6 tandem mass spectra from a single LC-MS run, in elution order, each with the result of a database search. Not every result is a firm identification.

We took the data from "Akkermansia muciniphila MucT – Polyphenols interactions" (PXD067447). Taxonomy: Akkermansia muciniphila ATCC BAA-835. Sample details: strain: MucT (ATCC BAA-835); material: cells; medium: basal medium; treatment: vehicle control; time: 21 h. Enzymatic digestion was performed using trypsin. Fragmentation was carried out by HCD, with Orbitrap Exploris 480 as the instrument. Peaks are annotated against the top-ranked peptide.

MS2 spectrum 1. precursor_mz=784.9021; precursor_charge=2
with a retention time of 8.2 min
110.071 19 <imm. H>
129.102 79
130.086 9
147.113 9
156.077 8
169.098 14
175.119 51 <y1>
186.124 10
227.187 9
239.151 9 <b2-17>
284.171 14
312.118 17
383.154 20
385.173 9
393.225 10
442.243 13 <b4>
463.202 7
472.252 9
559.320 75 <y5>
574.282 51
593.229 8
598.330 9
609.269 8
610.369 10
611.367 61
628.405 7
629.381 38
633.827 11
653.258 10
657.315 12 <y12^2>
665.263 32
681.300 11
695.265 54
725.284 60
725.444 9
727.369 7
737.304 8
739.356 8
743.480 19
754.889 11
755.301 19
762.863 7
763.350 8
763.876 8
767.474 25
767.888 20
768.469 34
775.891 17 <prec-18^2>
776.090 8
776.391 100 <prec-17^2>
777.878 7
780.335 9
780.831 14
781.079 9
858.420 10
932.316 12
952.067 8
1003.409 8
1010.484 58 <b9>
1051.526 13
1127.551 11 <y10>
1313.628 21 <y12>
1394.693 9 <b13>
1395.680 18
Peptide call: VRGEGHMKDAAIER 0.90
Modified residues: none

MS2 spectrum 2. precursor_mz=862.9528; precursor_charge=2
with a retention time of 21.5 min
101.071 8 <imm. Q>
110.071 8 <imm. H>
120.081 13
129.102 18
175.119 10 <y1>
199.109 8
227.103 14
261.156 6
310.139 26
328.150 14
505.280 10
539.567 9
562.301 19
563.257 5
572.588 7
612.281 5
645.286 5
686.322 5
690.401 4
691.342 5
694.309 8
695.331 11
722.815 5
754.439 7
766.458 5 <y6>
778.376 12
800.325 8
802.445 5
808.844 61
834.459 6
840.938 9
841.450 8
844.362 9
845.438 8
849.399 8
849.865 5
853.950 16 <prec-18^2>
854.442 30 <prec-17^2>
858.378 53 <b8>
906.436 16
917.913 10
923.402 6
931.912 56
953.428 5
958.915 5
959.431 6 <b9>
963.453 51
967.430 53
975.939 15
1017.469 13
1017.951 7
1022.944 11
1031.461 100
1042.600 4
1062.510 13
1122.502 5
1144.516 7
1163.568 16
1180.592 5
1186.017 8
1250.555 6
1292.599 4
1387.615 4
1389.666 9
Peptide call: AYVGHSGWTPPQLRR 0.55
Likely also present: NAEQQERHEQHGGDVFAQPETVGGASEGPFNK (4+), giving y2 261.156, y4 505.280, y5 562.301, y6 691.342, y7 778.376, y9 906.436, y10 963.453, y12 1163.568, b10 1250.555, b11 1387.615, y14 1389.666

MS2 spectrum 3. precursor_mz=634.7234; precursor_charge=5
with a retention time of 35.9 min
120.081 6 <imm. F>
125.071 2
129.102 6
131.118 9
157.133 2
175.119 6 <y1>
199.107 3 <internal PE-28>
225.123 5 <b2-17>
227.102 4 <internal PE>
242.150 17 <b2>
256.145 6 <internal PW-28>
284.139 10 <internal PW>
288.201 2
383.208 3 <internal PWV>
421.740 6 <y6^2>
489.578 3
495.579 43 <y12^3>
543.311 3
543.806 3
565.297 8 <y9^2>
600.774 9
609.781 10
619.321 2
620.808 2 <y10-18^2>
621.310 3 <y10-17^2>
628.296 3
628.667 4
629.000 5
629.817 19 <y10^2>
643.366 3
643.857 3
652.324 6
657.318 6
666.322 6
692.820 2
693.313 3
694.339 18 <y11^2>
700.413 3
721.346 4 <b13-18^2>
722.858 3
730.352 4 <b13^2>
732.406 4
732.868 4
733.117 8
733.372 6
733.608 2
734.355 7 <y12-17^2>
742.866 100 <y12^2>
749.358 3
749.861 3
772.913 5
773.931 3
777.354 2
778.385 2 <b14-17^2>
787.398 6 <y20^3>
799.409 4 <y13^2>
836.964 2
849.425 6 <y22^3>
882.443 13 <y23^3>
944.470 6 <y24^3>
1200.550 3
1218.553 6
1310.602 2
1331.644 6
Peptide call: LQPWVADGRFDSSLLPEESAELRNFHR 0.99
Modified residues: none

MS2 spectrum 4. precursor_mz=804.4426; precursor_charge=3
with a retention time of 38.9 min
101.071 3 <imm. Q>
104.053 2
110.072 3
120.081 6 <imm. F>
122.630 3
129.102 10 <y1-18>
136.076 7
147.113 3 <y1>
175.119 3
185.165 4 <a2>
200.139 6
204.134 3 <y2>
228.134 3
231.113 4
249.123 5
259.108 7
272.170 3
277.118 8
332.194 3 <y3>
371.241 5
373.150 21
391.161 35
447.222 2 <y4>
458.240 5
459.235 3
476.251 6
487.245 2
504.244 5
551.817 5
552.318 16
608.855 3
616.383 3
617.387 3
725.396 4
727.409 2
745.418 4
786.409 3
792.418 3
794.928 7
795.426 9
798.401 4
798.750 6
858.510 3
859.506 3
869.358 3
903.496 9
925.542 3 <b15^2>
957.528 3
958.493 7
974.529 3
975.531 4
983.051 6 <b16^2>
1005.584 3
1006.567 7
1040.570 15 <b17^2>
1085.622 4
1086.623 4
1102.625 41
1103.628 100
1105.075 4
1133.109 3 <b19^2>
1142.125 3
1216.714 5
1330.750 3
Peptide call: IVEPERTILFRVPWIDDQGK 0.90
Modified residues: none
Likely also present: EFNIPFLEAERLK (2+), giving b2 277.118, b3 391.161, b4 504.244, y5 616.383, y6 745.418, y7 858.510, y9 1102.625

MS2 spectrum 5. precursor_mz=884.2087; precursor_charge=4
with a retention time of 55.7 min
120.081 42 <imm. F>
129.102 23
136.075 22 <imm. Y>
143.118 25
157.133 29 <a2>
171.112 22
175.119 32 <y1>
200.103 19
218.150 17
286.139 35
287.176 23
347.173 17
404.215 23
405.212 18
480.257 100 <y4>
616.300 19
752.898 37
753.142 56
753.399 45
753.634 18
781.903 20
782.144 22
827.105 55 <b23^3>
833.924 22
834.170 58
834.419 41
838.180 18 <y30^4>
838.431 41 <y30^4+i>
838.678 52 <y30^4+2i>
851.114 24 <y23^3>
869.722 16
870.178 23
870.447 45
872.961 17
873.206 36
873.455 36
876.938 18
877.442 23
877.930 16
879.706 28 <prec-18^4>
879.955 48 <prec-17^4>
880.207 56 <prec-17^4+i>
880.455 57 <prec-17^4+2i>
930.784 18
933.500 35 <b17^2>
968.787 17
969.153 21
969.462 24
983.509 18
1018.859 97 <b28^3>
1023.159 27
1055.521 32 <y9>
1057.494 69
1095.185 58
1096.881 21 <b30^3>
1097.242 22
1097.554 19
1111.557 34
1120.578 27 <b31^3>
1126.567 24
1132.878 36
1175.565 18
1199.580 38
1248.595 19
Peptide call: ALPEDSVRDTVNAIIRDVSVRGDEALFDYAAR 0.60

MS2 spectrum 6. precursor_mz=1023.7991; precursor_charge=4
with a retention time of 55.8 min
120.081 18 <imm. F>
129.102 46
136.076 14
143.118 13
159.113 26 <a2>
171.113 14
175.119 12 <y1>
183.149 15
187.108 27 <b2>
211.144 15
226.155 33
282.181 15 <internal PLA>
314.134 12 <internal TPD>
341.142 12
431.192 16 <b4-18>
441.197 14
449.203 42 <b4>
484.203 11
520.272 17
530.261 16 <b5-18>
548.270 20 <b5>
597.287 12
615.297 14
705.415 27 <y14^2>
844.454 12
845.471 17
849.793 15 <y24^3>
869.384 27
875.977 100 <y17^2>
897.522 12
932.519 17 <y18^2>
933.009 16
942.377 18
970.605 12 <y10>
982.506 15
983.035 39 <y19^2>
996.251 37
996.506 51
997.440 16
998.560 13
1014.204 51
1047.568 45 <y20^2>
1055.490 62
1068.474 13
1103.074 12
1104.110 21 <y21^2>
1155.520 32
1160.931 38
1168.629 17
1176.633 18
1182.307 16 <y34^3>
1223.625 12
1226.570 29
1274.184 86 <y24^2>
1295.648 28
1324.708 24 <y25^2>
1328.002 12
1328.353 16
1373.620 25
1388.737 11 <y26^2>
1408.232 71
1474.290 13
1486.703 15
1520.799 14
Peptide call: SVFDVPLALGFGLQTPDQLETLPEDARPDAAVLGSALLR 0.90
Modified residues: none
Likely also present: IPTDSTPVEDPKPTEGSVILQLYKLFASAQGYEDMVR (4+), giving b2 211.144, b6 615.297, y7 869.384, y8 997.440, b10 1055.490, y9 1068.474, y12 1373.620, y13 1486.703